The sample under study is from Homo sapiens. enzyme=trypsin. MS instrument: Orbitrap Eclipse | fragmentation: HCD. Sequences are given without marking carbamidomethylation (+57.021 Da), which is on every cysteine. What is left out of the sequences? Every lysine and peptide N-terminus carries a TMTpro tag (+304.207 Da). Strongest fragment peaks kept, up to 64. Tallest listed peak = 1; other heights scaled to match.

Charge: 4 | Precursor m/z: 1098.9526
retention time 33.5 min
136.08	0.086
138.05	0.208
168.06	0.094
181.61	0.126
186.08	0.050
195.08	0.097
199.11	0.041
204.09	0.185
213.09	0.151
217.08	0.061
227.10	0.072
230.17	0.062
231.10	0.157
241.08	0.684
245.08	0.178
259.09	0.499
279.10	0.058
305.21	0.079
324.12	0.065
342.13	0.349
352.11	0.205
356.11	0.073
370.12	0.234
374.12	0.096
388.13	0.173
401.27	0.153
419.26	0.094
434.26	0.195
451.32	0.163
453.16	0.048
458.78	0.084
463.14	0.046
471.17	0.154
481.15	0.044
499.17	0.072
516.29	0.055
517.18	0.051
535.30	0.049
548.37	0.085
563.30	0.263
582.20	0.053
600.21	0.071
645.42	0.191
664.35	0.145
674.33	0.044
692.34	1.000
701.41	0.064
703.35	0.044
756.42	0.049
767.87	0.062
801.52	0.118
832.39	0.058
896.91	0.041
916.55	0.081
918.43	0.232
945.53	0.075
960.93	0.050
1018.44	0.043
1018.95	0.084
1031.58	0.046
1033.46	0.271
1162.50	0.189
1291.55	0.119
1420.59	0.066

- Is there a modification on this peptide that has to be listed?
  The answer is no.

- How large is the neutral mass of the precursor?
  4391.781 Da, which is the difference m/z − 1.00728 multiplied by 4.

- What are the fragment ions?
  y1+ (451.32); y2+ (548.37); y3+ (645.42); y4+ (801.52); y4++ (401.27); y5+ (916.55); y5++ (458.78); y6+ (1031.58); y6++ (516.29); y13++ (960.93); y14++ (1018.44); b1+ (434.26); b2+ (563.30); b3+ (692.34); b5+ (918.43); b6+ (1033.46); b7+ (1162.50); b8+ (1291.55); b9+ (1420.59); b3-H2O+ (674.33); a2+ (535.30); a3+ (664.35); int EP-CO (199.11); int ED-CO (217.08); int EP (227.10); int EE-CO (231.10); int EE-H2O (241.08); int ED (245.08); int EE (259.09); int YD (279.10); int PED-H2O (324.12); int PED (342.13); int EDE-H2O (356.11); int EEE-H2O (370.12); int EDE (374.12); int EEE (388.13); int EPED (471.17); int EEEE (517.18); int PEDEE (600.21); imm. Y (136.08); tag ion (305.21); y14++ isotope (1018.95)

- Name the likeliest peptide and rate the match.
  EEEPEDEEEEEEEEEYDEEEEEEDDDRPPK [99%]

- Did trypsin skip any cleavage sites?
  None.

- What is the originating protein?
  Transcription elongation factor SPT5 (SUPT5H, O00267), residues 39 to 68.

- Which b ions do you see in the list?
  b1, b2, b3, b5, b6, b7, b8 and b9.